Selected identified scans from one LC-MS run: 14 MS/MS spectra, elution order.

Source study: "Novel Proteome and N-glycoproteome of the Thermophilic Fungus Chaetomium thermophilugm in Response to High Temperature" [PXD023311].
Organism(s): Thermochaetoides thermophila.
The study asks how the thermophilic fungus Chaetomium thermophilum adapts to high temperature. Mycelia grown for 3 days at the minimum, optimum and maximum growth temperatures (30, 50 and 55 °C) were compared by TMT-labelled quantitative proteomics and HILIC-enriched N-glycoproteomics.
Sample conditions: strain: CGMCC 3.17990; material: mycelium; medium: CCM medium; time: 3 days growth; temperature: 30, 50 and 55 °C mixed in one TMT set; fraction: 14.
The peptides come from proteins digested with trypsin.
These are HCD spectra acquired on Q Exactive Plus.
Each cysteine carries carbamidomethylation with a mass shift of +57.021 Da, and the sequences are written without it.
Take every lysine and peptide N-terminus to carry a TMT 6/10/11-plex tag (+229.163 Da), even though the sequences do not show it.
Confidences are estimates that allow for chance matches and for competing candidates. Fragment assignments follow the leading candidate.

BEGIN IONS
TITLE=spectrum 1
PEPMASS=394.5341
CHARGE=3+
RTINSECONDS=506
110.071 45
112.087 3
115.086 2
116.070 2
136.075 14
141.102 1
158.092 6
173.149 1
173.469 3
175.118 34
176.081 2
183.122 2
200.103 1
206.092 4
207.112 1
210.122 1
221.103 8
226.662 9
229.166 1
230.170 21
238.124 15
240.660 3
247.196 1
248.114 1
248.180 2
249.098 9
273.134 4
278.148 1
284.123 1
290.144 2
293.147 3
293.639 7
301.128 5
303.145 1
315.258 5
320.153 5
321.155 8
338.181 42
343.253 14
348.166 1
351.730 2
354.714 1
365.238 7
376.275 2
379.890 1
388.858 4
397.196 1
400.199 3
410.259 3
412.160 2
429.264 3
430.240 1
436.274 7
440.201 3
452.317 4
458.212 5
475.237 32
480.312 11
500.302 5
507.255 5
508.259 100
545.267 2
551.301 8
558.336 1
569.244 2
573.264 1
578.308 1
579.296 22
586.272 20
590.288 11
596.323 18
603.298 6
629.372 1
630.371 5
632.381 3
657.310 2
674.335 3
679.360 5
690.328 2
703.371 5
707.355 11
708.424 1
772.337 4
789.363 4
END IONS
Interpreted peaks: 508.259: b2, 110.071: Imm-H, 338.181: y2, 175.118: y1, 475.237: y3, 579.296: b3, 230.170: whole tag, 586.272: y4-NH3, 238.124: y3++, 136.075: Imm-Y, 707.355: b4, 321.155: y2-NH3, 551.301: a3, 293.639: y4-NH3++, 365.238: a1, 603.298: y4, 158.092: y1-NH3, 458.212: y3-NH3, 679.360: a4, 301.128: internal-HY, 273.134: internal-HY-CO, 789.363: y6, 388.858: p-NH3+++, 772.337: y6-NH3, 674.335: y5, 112.087: Imm-R-NH3, 657.310: y5-NH3, 690.328: b4-NH3, 200.103: internal-AQ
Proposed sequence: YDAQHYR (99%)
Intensity explained: 69%
Bond coverage: 6 of 6

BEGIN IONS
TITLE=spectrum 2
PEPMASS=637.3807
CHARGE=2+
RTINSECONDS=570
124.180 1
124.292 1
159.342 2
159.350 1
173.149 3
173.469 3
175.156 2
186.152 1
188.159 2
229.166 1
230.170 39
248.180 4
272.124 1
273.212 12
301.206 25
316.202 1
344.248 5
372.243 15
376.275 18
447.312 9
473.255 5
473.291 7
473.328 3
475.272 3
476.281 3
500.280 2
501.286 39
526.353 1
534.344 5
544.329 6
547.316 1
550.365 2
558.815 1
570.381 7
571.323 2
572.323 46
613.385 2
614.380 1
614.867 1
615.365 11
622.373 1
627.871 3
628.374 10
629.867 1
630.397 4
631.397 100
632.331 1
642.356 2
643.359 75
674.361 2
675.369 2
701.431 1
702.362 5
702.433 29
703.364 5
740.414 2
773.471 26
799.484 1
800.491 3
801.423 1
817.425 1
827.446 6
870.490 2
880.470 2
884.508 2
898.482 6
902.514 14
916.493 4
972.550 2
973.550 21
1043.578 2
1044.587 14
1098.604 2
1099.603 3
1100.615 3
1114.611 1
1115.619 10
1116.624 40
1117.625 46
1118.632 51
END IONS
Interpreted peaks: 631.397: y4, 643.359: b5, 572.323: b4, 230.170: whole tag, 501.286: b3, 702.433: y5, 773.471: y6, 301.206: b1, 973.550: y8, 376.275: y1, 372.243: b2, 902.514: y7, 273.212: a1, 615.365: a5, 628.374: p-H2O++, 447.312: y2, 473.291: a3, 898.482: b8, 827.446: b7, 544.329: a4, 534.344: y3, 344.248: a2, 870.490: a8, 884.508: y7-H2O, 613.385: y4-H2O, 740.414: b6, 880.470: b8-H2O, 272.124: internal-AEA, 316.202: y4++
Proposed sequence: AAEAAPSAK (99%)
Intensity explained: 67%
Bond coverage: 8 of 8

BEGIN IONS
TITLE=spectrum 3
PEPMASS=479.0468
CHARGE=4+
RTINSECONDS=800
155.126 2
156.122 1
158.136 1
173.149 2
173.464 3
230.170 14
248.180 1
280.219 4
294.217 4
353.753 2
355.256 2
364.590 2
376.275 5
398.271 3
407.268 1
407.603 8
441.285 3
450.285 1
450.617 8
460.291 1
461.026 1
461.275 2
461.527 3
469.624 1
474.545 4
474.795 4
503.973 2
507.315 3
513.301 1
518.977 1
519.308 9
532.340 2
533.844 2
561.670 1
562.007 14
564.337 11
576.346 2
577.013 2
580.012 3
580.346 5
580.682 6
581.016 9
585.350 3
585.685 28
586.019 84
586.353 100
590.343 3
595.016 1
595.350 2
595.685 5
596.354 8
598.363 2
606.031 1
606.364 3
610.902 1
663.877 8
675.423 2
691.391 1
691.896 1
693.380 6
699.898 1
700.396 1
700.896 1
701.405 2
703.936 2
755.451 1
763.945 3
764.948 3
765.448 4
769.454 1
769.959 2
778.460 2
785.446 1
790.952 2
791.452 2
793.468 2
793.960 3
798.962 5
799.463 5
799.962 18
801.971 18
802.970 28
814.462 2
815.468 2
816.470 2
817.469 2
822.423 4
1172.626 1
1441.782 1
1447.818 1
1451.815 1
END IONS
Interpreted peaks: 230.170: whole tag, 564.337: y3, 407.603: b4+++, 450.617: b5+++, 663.877: y7++, 693.380: y4, 376.275: y1, 474.545: p-H2O++++, 474.795: p-NH3++++, 822.423: y5, 294.217: b1++, 590.343: y6++, 507.315: y2, 675.423: b5++, 703.936: b6++, 364.590: b3+++, 769.959: b7++ isotope, 469.624: b6+++, 513.301: b7+++, 769.454: b7++, 610.902: b4++
Proposed sequence: KFKEEGMK (90%)
Intensity explained: 18%
Bond coverage: 7 of 7

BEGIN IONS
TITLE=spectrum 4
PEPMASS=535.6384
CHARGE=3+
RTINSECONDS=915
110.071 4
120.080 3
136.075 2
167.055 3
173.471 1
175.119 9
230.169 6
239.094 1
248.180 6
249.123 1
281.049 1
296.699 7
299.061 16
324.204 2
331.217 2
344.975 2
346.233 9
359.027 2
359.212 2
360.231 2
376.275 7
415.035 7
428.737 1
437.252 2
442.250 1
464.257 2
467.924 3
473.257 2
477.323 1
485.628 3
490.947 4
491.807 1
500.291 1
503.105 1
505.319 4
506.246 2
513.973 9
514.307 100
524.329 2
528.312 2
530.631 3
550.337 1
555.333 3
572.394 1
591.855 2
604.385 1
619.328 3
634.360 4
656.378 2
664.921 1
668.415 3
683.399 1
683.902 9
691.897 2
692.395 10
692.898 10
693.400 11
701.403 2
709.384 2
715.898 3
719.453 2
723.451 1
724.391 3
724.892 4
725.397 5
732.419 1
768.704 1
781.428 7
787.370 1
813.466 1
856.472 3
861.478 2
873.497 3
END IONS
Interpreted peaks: 514.307: p-CH4SO+++, 175.119: y1, 230.169: whole tag, 873.497: y5, 555.333: b3-CH4SO, 668.415: b4-CH4SO, 619.328: b3, 715.898: b8++, 856.472: y5-NH3, 437.252: y5++, 331.217: a1, 324.204: y3++, 506.246: b2, 359.212: b1, 550.337: y7++, 732.419: b4, 428.737: y5-NH3++, 442.250: b2-CH4SO
Proposed sequence: EM(+15.99)LLPEKDR (90%)
Intensity explained: 43%
Bond coverage: 6 of 8

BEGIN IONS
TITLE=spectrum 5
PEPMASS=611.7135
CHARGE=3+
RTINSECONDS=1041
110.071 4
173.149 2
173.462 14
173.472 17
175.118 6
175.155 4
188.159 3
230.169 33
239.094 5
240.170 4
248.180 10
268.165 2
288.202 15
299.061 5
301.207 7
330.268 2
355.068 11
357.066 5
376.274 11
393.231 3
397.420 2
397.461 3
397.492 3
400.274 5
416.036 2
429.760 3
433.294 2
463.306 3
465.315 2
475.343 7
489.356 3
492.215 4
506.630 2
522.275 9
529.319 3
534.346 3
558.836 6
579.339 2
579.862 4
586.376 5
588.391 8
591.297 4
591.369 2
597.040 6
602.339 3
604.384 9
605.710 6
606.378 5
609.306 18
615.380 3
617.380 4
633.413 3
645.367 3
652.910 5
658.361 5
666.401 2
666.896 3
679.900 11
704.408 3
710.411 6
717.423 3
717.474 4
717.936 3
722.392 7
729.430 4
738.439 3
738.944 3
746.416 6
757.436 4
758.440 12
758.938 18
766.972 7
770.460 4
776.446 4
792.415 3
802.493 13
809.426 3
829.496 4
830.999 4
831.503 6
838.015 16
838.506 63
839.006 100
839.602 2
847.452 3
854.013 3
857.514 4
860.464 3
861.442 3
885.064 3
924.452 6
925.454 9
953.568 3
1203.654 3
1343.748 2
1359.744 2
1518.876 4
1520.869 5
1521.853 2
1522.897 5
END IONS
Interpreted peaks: 230.169: whole tag, 376.274: y1, 679.900: b8++, 604.384: y3, 588.391: y6++, 301.207: b1, 766.972: y9++, 475.343: y2, 558.836: b6++, 605.710: p-H2O+++, 652.910: y7++, 658.361: b4, 586.376: y3-H2O, 400.274: b2, 606.378: b7-H2O++, 729.430: b9++, 717.474: y4, 529.319: b3, 717.423: y8++, 615.380: b7++
Proposed sequence: AVEETKLEVK (99%)
Intensity explained: 21%
Bond coverage: 8 of 9

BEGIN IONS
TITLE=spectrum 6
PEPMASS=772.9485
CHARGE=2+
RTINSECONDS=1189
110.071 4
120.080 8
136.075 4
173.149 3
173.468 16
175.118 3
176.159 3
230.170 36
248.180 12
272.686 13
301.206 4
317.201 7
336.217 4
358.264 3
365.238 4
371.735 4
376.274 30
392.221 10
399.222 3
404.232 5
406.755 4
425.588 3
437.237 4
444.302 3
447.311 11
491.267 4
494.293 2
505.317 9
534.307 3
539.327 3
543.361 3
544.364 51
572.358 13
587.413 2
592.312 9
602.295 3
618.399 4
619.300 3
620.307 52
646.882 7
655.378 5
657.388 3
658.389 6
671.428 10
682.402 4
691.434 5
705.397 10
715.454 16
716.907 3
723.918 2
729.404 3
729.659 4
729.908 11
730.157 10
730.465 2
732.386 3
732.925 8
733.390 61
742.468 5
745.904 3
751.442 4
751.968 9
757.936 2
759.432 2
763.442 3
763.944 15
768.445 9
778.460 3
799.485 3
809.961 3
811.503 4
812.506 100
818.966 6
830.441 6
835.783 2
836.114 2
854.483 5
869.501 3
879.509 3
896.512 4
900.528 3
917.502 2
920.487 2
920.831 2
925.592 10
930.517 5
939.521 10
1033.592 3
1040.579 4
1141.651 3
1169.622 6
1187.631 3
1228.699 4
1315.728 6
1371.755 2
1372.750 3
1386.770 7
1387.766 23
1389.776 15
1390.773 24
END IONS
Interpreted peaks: 812.506: y5, 733.390: b5, 620.307: b4, 230.170: whole tag, 376.274: y1, 715.454: y4, 763.944: p-H2O++, 925.592: y6, 705.397: a5, 505.317: y2, 592.312: a4, 317.201: b1, 830.441: b6, 1169.622: b9, 404.232: b2, 406.755: y5++, 1228.699: y9, 491.267: b3, 618.399: y3, 437.237: internal-ELPP, 1040.579: b8, 602.295: b4-H2O, 358.264: y1-H2O
Proposed sequence: SSSELPPLEK (99%)
Intensity explained: 46%
Bond coverage: 9 of 9

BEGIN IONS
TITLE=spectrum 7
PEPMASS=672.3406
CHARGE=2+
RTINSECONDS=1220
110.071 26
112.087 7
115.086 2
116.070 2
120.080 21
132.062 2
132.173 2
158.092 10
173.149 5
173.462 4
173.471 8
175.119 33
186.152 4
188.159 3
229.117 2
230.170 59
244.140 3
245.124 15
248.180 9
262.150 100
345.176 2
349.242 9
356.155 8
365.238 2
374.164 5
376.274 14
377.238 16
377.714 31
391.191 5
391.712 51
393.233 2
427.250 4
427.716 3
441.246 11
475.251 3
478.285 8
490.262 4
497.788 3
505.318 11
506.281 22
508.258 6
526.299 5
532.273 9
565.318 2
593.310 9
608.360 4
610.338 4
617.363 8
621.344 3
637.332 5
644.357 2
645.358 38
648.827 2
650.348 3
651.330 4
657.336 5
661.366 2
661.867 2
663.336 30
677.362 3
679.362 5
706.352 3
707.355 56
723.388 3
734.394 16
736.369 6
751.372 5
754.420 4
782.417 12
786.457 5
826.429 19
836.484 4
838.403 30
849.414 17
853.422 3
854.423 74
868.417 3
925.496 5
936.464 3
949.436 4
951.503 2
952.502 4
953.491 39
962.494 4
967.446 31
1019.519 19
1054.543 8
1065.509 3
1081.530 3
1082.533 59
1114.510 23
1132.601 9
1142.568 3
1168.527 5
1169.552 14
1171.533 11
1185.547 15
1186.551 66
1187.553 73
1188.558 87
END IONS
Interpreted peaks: 262.150: y2, 854.423: b5, 230.170: whole tag, 1082.533: b7, 707.355: b4, 953.491: b6, 175.119: y1, 967.446: y8, 838.403: y7, 663.336: p-H2O++, 506.281: b2, 120.080: Imm-F, 826.429: a5, 377.238: b1, 245.124: y2-NH3, 158.092: y1-NH3, 349.242: a1, 593.310: b3, 478.285: a2, 1054.543: a7, 112.087: Imm-R-NH3, 925.496: a6, 374.164: y3-NH3, 751.372: y6, 637.332: y5, 391.191: y3, 679.362: a4, 490.262: y4, 949.436: y8-H2O, 1065.509: b7-NH3, 936.464: b6-NH3, 244.140: y2-H2O, 229.117: internal-VE, 565.318: a3
Proposed sequence: FESNFVESR (99%)
Intensity explained: 49%
Bond coverage: 8 of 8

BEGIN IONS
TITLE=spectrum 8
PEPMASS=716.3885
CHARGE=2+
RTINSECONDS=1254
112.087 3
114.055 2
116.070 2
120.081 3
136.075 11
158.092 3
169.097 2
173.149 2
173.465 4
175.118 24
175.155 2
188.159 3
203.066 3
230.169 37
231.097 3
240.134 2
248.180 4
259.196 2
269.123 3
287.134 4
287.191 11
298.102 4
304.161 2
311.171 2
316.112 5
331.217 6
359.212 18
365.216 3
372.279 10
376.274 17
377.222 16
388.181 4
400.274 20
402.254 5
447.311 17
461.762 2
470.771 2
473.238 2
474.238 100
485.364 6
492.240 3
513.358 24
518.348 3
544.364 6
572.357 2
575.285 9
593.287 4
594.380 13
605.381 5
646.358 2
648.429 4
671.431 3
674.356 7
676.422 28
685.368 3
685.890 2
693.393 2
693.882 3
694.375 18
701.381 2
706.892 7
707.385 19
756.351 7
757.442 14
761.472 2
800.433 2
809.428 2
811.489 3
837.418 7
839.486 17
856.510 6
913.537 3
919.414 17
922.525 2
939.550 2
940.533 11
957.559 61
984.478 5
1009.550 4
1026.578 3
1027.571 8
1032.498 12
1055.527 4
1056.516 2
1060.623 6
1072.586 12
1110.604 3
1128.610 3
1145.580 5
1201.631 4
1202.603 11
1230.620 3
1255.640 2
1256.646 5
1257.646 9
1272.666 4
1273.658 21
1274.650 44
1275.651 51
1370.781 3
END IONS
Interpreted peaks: 230.169: whole tag, 676.422: b4, 175.118: y1, 513.358: b3, 400.274: b2, 707.385: p-H2O++, 919.414: y7, 839.486: b5, 1032.498: y8, 136.075: Imm-Y, 940.533: b6, 287.191: b1, 372.279: a2, 1257.646: b9, 1027.571: b7, 756.351: y6, 485.364: a3, 1145.580: y9, 1009.550: b7-H2O, 593.287: y5, 648.429: a4, 287.134: y2-NH3, 388.181: y3-NH3, 811.489: a5, 492.240: y4, 158.092: y1-NH3, 112.087: Imm-R-NH3, 1128.610: b8, 231.097: internal-TE, 1110.604: b8-H2O, 304.161: y2, 922.525: b6-H2O, 259.196: a1
Proposed sequence: GLIYYTSTER (99%)
Intensity explained: 35%
Bond coverage: 9 of 9

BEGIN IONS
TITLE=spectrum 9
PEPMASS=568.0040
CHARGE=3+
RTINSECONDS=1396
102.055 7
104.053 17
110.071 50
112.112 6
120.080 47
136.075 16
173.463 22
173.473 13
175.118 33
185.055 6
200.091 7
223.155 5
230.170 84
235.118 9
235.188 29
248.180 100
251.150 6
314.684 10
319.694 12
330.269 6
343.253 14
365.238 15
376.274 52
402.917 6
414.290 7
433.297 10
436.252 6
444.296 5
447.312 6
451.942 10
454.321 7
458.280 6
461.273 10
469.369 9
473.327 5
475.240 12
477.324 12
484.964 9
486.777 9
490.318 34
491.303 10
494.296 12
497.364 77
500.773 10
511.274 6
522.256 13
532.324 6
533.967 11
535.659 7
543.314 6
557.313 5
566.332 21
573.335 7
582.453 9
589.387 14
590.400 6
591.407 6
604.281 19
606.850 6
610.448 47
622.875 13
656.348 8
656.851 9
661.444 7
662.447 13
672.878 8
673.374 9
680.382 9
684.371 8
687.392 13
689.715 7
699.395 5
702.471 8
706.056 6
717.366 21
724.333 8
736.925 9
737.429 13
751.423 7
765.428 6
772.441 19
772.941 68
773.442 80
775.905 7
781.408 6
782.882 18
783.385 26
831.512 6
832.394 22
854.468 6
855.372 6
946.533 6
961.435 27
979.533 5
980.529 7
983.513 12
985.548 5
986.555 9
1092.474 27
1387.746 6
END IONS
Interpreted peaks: 230.170: whole tag, 376.274: y1, 490.318: y3, 343.253: b1, 589.387: y4, 983.513: b6-NH3, 433.297: y2, 500.773: b6++, 680.382: y10++, 702.471: y5, 102.055: Imm-E, 414.290: b2, 436.252: b5++, 831.512: y6, 946.533: y7, 606.850: b8++, 854.468: b5-NH3, 543.314: y8-NH3++, 557.313: b7++
Proposed sequence: LAWRDELVGGK (90%)
Intensity explained: 19%
Bond coverage: 9 of 10

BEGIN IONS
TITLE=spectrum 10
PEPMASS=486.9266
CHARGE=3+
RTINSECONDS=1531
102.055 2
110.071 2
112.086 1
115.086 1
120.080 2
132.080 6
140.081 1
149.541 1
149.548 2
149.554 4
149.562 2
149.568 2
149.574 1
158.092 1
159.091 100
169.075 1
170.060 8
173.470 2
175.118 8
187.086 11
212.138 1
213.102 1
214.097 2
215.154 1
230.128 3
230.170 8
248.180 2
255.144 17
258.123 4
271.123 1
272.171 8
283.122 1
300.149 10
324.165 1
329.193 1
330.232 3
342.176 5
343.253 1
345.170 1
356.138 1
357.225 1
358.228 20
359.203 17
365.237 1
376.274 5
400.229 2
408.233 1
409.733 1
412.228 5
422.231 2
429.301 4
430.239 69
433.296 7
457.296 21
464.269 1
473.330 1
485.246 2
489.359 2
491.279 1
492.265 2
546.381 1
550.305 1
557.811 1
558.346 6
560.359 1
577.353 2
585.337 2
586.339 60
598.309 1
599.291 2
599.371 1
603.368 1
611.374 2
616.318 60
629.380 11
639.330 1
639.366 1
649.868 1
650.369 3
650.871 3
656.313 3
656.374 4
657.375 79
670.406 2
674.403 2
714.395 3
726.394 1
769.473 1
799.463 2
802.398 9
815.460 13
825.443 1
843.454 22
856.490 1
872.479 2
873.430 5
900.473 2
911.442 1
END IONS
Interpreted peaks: 159.091: Imm-W, 657.375: b4, 430.239: y4, 586.339: b3, 616.318: y5, 843.454: b5, 457.296: b2, 358.228: b1, 359.203: y3, 255.144: y2-NH3, 815.460: a5, 629.380: a4, 300.149: y5-NH3++, 802.398: y6, 272.171: y2, 175.118: y1, 230.170: whole tag, 558.346: a3, 412.228: y4-H2O, 873.430: y7, 342.176: y3-NH3, 429.301: a2, 258.123: internal-AW, 330.232: a1, 230.128: internal-AW-CO, 599.291: y5-NH3, 102.055: Imm-E, 639.366: b4-H2O, 598.309: y5-H2O, 825.443: b5-H2O, 112.086: Imm-R-NH3, 158.092: y1-NH3
Proposed sequence: QVEAWWASPR (99%)
Intensity explained: 81%
Bond coverage: 9 of 9

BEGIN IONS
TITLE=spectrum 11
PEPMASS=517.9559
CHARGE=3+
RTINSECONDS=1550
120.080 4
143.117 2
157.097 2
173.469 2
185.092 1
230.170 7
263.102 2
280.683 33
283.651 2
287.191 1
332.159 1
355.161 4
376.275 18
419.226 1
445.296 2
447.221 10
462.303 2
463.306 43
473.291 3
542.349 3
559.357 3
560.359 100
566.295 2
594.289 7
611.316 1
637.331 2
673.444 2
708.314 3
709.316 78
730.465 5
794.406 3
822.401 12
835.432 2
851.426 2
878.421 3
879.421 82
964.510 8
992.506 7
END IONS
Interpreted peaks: 560.359: y3, 879.421: b6, 709.316: b4, 463.306: y2, 280.683: y3++, 376.275: y1, 822.401: b5, 447.221: b2, 964.510: a7, 992.506: b7, 230.170: whole tag, 594.289: b3, 730.465: y5, 120.080: Imm-F, 542.349: y3-H2O, 794.406: a5, 851.426: a6, 566.295: a3, 157.097: internal-PS-CO, 263.102: internal-FD, 673.444: y4, 445.296: y2-H2O, 185.092: internal-PS, 419.226: a2, 287.191: b1
Proposed sequence: GCFDIGLPSK (99%)
Intensity explained: 93%
Bond coverage: 9 of 9

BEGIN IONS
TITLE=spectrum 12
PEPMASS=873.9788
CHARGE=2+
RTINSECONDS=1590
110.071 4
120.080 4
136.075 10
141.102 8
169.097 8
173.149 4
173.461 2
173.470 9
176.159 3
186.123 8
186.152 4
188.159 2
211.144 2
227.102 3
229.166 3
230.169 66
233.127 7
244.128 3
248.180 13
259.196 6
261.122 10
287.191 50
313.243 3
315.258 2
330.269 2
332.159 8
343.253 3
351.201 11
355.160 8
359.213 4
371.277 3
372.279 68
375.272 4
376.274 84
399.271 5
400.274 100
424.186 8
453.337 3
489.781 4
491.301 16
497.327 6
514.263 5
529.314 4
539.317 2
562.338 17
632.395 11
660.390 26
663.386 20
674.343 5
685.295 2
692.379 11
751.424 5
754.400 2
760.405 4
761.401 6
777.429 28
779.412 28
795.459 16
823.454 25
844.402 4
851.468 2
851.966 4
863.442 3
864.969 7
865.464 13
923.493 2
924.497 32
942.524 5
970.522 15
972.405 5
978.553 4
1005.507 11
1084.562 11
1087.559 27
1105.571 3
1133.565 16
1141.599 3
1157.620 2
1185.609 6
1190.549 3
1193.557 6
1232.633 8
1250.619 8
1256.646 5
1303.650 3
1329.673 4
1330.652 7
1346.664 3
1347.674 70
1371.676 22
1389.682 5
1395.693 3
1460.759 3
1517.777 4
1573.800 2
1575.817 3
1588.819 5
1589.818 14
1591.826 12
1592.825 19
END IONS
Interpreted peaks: 400.274: b2, 376.274: y1, 1347.674: y9, 372.279: a2, 230.169: whole tag, 287.191: b1, 924.497: y6, 777.429: y5, 1087.559: y7, 660.390: b4, 823.454: b5, 1371.676: b10, 663.386: y4, 562.338: y3, 795.459: a5, 491.301: y2, 970.522: b6, 865.464: p-NH3++, 632.395: a4, 1084.562: b7, 136.075: Imm-Y, 261.122: internal-PY, 1250.619: y8, 424.186: internal-PYY, 864.969: p-H2O++, 233.127: internal-PY-CO, 1330.652: y9-NH3, 1185.609: b8, 259.196: a1, 497.327: b3, 1256.646: b9, 942.524: a6, 674.343: y9++, 1329.673: y9-H2O, 760.405: y5-NH3, 120.080: Imm-F, 1460.759: y10, 211.144: internal-LP, 1157.620: a8, 685.295: internal-PYYFN
Proposed sequence: GLPYYFNTADK (99%)
Intensity explained: 71%
Bond coverage: 10 of 10

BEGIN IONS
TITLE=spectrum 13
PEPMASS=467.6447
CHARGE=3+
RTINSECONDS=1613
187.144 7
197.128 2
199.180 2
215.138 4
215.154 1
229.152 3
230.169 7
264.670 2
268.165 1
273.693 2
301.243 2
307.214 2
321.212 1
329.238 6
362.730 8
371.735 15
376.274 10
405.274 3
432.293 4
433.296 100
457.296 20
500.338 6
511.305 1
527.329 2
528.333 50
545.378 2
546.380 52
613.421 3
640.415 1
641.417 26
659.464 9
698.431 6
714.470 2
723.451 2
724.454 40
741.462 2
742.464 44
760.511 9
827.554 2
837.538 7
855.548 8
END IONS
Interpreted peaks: 433.296: y2, 546.380: y3, 528.333: b3, 742.464: b5, 724.454: b5-H2O, 641.417: b4, 457.296: b2, 376.274: y1, 659.464: y4, 760.511: y5, 855.548: b6, 230.169: whole tag, 837.538: b6-H2O, 187.144: internal-IT-CO, 500.338: a3, 329.238: b1, 215.138: internal-IT, 613.421: a4, 714.470: a5, 301.243: a1, 273.693: y3++, 197.128: internal-IT-H2O, 827.554: a6, 511.305: b3-NH3
Proposed sequence: VQAITILGK (99%)
Intensity explained: 88%
Bond coverage: 8 of 8

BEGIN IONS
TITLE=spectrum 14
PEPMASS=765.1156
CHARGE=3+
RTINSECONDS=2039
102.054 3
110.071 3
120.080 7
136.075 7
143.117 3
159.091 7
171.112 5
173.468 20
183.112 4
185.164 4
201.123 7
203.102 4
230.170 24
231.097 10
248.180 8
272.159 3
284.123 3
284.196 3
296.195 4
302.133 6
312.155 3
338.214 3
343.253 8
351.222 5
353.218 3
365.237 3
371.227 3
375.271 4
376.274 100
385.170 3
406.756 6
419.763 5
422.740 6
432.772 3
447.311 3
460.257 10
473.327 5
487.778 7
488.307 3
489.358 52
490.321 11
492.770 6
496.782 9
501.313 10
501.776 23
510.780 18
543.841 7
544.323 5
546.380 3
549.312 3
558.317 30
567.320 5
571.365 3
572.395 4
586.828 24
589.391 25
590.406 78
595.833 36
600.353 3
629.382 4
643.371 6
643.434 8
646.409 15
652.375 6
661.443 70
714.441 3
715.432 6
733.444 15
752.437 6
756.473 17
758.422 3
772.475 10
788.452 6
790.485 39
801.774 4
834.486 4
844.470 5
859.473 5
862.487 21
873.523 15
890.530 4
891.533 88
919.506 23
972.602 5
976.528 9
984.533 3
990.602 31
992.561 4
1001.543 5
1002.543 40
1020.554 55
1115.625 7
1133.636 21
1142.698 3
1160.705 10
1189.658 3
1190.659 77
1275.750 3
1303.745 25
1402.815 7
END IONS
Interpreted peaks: 376.274: y1, 891.533: y6, 590.406: y3, 1190.659: b10, 661.443: y4, 1020.554: b8, 489.358: y2, 1002.543: b8-H2O, 790.485: y5, 990.602: y7, 1303.745: b11, 589.391: b3, 230.170: whole tag, 919.506: b7, 862.487: b6, 1133.636: b9, 873.523: y6-H2O, 646.409: b4, 733.444: b5, 490.321: b2, 1160.705: y9, 772.475: y5-H2O, 231.097: internal-TE, 643.434: y4-H2O, 343.253: b1, 1402.815: b12, 201.123: internal-VT, 120.080: Imm-F, 1115.625: b9-H2O, 715.432: b5-H2O, 302.133: internal-TEA, 171.112: internal-LG, 844.470: b6-H2O, 203.102: internal-TE-CO, 992.561: a8, 183.112: internal-VT-H2O, 834.486: a6, 572.395: y3-H2O, 143.117: internal-LG-CO, 371.227: internal-GLVT, 1275.750: a11, 284.196: internal-LGL, 284.123: internal-TEA-H2O, 102.054: Imm-E, 272.159: internal-GTL, 1142.698: y9-H2O
Proposed sequence: LFVGSEGTLGLVTEATLK (99%)
Intensity explained: 71%
Bond coverage: 17 of 17